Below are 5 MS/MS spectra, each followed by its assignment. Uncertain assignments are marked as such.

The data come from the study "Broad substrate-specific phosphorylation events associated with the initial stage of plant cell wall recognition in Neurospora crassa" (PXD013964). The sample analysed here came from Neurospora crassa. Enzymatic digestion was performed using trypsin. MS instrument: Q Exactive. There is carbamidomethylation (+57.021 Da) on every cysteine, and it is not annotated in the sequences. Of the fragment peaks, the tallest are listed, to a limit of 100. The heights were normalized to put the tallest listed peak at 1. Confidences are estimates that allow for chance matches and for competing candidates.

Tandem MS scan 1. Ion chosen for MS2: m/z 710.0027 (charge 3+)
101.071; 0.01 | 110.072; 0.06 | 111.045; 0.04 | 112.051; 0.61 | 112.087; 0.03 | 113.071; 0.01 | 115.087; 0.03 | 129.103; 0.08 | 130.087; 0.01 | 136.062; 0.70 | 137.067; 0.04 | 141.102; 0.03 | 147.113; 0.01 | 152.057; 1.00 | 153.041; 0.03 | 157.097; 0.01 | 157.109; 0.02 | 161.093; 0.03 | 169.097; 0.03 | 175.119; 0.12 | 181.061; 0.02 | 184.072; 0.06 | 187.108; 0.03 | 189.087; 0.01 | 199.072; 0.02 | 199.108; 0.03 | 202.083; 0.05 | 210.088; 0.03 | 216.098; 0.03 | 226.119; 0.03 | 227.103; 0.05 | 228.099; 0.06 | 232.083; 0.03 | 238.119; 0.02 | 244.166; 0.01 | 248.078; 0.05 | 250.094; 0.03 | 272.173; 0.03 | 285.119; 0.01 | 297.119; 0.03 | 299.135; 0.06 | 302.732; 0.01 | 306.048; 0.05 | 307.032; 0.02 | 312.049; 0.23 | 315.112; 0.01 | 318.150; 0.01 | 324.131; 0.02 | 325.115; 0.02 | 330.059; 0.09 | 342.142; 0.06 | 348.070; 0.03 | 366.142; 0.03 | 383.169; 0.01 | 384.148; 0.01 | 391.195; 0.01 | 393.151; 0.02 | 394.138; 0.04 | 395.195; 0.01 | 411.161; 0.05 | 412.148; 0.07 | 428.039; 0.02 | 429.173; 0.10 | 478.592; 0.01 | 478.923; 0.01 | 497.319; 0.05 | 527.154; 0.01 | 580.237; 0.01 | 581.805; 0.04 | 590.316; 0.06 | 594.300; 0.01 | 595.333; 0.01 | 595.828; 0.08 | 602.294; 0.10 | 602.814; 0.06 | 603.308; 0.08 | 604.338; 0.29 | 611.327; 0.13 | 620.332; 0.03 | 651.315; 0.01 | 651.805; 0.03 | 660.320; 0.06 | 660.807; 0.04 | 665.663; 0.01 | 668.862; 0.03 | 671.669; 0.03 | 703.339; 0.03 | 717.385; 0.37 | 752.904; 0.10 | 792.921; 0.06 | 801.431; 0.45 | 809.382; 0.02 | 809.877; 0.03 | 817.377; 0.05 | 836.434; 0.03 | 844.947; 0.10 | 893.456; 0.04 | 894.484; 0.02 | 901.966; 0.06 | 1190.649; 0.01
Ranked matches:
* S[Phospho]GTNSPAPEPQANGSRPKPR 60%
* SGT[Phospho]NSPAPEPQANGSRPKPR 35%
The fragments leave the site open.
Marked peaks (first sequence):
ion	m/z
y15^2	801.431
y13^2	717.385
y11^2	604.338
y1	175.119
y14^2	752.904
b5-H3PO4	429.173
y16^2	844.947
y11-NH3^2	595.828
y17^2	901.966
internal-NSP	299.135
b4-H3PO4	342.142
b3-H3PO4	228.099
y15-NH3^2	792.921
y4	497.319
y17-NH3^2	893.456
y2	272.173
imm(R-NH3)	112.087
y12^2	668.862
y16-NH3^2	836.434
y1-H2O	157.109
y8-NH3	894.484
y11-NH3	1190.649
imm(Q)	101.071
y11-H2O^2	595.333
internal-PAPE	395.195
b5	527.154

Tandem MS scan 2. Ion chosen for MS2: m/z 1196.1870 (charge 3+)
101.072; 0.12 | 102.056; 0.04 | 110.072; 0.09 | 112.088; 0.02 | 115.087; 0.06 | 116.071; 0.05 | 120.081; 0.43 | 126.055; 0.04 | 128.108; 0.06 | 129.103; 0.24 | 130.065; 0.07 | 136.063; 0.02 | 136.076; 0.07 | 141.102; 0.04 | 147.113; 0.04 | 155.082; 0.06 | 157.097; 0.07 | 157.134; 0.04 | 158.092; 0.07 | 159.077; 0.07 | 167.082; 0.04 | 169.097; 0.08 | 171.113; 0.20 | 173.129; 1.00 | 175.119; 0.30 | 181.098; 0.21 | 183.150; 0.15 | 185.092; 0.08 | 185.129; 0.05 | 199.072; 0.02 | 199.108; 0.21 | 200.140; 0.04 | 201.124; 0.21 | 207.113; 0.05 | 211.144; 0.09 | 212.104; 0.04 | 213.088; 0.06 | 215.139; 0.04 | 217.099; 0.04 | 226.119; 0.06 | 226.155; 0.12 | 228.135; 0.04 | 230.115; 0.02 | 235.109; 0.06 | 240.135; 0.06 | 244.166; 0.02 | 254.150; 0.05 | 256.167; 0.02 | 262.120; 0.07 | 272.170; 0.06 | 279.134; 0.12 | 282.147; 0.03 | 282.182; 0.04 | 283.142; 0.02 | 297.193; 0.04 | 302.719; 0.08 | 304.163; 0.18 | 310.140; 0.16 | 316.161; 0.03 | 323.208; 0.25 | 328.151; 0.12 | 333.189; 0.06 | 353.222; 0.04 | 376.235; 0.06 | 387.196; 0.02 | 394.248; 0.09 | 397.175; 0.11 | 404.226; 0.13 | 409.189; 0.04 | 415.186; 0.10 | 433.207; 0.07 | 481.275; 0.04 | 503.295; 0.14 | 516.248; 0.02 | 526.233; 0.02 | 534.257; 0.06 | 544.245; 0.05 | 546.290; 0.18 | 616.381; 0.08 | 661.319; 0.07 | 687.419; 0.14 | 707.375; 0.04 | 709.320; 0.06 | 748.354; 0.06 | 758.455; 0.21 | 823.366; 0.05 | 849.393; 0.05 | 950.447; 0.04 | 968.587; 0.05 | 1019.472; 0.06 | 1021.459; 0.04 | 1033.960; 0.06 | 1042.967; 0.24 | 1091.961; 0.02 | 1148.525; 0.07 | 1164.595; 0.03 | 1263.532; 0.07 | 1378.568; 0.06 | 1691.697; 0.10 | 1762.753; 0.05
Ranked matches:
* TVPTESFFNFFSPPKAPTDDDES[Phospho]TTSDIEER 98%
Molecular formula: C154H225N36O61P; Order taken from the database: T1-V2, P3-S12, P13-S23
Marked peaks:
ion	m/z
a2	173.129
imm(F)	120.081
y1	175.119
internal-PPK	323.208
y19-H3PO4^2	1042.967
b2	201.124
y4	546.290
y2	304.163
internal-PTE-H2O	310.140
internal-PTE	328.151
y15-H3PO4	1691.697
internal-PTES	415.186
internal-PPKA	394.248
y1-NH3	158.092
y11-H3PO4	1263.532
y5	661.319
y3	433.207
internal-PTESFF	709.320
y12-H3PO4	1378.568
y6	748.354
y9-H3PO4	1019.472
y7	849.393
internal-FFN	409.189
imm(E)	102.056
y8	950.447
internal-PKA	297.193
internal-SPP	282.147
y19^2	1091.961
imm(R-NH3)	112.088

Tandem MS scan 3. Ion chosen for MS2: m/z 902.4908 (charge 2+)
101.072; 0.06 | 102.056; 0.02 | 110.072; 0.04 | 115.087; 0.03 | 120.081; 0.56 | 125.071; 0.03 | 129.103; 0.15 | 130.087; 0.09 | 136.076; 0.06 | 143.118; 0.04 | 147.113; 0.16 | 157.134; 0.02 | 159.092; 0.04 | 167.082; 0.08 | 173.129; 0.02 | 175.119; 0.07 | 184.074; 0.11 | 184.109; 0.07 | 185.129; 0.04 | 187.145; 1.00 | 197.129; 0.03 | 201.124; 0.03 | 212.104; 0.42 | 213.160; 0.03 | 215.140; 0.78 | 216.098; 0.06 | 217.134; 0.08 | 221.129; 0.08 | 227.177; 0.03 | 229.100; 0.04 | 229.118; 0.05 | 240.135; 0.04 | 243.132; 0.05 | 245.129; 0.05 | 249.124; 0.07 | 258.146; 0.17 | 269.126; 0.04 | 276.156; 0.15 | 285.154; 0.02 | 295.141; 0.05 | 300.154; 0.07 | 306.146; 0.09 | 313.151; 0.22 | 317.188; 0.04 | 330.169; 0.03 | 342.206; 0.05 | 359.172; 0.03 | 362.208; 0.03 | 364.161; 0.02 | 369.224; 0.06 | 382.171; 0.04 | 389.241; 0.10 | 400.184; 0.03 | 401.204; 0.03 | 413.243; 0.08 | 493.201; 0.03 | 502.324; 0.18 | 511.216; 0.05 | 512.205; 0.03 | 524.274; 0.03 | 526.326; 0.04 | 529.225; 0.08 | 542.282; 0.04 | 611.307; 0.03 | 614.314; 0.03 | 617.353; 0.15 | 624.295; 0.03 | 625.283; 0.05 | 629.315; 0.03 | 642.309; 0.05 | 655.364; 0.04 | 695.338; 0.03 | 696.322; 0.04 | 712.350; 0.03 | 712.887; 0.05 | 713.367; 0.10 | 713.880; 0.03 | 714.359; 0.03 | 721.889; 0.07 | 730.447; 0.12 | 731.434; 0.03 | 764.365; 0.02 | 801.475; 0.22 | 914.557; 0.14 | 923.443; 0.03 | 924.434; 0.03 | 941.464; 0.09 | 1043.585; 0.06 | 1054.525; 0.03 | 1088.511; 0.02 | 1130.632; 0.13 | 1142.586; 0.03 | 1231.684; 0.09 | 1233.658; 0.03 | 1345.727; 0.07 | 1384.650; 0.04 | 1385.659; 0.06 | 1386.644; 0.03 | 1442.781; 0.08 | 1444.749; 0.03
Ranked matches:
* TLFPNTSELALDLLEK 99%
Molecular formula: C82H134N18O27; Order taken from the database: T1-L2, S7-E8, A10-L11
Marked peaks:
ion	m/z
a2	187.145
b2	215.140
imm(F)	120.081
internal-PN	212.104
y7	801.475
internal-PNT	313.151
y4	502.324
y2-H2O	258.146
y1	147.113
y1-H2O	129.103
y2	276.156
y5	617.353
y8	914.557
y10	1130.632
y3	389.241
y11	1231.684
y1-NH3	130.087
internal-FP-CO	217.134
internal-LALD	413.243
y13	1442.781
internal-PNTSE	529.225
y12	1345.727
internal-PN-CO	184.109
internal-ALD	300.154
y13^2	721.889
internal-NT	216.098
internal-FP	245.129
y13-H2O^2	712.887
internal-PNT-H2O	295.141
internal-PNTSEL	642.309
internal-LD	229.118
internal-LDL	342.206
internal-LA	185.129
internal-LL	227.177
internal-PNTS	400.184
internal-FPN	359.172
b3	362.208
internal-LD-CO	201.124
internal-SEL	330.169
internal-SELA	401.204
b2-H2O	197.129
internal-LA-CO	157.134
imm(E)	102.056

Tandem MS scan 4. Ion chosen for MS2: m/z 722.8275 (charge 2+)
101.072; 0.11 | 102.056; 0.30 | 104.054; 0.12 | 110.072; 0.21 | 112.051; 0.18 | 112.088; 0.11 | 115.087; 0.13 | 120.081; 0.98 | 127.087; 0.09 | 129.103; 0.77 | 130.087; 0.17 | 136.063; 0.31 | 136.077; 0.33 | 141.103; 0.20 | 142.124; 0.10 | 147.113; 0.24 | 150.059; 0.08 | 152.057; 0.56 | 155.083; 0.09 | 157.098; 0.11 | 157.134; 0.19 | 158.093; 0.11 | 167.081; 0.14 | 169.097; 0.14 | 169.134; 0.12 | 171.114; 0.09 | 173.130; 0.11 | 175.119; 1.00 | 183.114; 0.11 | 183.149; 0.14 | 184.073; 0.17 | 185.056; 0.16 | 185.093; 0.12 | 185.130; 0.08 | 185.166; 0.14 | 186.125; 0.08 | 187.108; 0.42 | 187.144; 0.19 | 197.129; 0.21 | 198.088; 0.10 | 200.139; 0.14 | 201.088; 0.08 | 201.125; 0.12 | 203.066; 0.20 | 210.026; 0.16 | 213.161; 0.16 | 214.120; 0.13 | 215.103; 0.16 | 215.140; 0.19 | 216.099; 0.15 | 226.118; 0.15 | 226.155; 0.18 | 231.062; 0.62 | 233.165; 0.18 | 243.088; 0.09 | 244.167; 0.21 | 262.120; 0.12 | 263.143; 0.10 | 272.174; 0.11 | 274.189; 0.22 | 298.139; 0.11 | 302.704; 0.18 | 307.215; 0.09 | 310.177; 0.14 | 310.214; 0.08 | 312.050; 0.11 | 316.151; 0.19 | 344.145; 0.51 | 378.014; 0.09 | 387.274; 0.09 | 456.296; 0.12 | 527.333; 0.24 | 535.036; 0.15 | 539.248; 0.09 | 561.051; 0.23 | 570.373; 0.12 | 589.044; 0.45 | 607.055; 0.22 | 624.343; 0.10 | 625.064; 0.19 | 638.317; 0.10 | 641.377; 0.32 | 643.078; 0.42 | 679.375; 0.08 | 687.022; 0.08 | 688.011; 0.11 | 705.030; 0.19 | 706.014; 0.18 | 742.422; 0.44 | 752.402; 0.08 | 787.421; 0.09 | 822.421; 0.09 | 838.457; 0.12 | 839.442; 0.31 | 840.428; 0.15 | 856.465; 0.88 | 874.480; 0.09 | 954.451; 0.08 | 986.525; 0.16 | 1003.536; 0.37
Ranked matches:
* DDLFNTNAS[Phospho]IVR 99%
Molecular formula: C58H94N17O24P; Order taken from the database: N5-S9
Marked peaks:
ion	m/z
y1	175.119
imm(F)	120.081
y8-H3PO4	856.465
b2	231.062
b3	344.145
y7-H3PO4	742.422
y9-H3PO4	1003.536
y6-H3PO4	641.377
y5-H3PO4	527.333
y2	274.189
a2	203.066
a3	316.151
y4-H3PO4	456.296
imm(R-NH3)	112.088
y1-NH3	158.093
y3	387.274
y8	954.451

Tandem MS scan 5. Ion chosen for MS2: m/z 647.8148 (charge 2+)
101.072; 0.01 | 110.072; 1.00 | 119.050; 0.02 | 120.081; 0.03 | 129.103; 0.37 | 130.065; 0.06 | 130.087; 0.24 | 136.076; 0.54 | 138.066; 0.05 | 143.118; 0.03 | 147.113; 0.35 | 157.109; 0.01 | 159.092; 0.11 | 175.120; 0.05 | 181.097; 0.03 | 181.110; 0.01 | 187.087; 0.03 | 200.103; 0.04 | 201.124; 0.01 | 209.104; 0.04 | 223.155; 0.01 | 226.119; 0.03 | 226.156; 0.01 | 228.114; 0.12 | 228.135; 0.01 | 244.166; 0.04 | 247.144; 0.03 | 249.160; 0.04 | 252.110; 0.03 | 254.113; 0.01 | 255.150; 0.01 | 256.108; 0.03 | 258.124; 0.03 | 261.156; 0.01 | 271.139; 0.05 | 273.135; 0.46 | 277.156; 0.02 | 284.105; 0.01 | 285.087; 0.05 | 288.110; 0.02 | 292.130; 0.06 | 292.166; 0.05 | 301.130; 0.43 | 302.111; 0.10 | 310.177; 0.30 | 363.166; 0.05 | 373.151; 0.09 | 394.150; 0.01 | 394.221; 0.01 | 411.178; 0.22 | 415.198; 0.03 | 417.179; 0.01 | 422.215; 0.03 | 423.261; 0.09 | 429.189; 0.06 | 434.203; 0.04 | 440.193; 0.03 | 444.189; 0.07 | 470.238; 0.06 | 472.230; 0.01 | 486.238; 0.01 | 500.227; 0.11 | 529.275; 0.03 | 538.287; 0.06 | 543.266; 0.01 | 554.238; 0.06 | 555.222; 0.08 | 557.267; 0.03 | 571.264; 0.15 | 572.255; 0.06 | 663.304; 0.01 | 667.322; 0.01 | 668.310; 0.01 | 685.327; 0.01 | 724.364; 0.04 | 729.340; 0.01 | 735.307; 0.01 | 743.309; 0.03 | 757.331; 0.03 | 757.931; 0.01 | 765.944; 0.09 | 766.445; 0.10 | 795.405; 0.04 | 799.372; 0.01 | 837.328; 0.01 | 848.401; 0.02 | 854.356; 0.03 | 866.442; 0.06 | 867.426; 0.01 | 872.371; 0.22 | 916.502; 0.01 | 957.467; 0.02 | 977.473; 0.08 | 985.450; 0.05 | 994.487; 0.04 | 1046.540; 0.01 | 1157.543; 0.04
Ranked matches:
* HYQAAWDLYK 99%
Molecular formula: C62H83N15O16; Order taken from the database: H1-Y2
Marked peaks:
ion	m/z
imm(H)	110.072
imm(Y)	136.076
a2	273.135
b2	301.130
y1-H2O	129.103
y1	147.113
y2	310.177
y1-NH3	130.087
b3-H2O	411.178
b7	872.371
b5	571.264
b4	500.227
imm(W)	159.092
y3	423.261
internal-AWD	373.151
y8-NH3	977.473
internal-AAWD	444.189
y4	538.287
b3	429.189
y7	866.442
internal-YQ	292.130
b5-NH3	554.238
y2-H2O	292.166
internal-QAA	271.139
internal-YQA	363.166
b8	985.450
y5	724.364
internal-LY-CO	249.160
internal-QA	200.103
y6	795.405
internal-YQAA	434.203
internal-WDL	415.198
internal-AW	258.124
b7-H2O	854.356
internal-LY	277.156
internal-AWDL	486.238
a5	543.266
a4	472.230
imm(Q)	101.072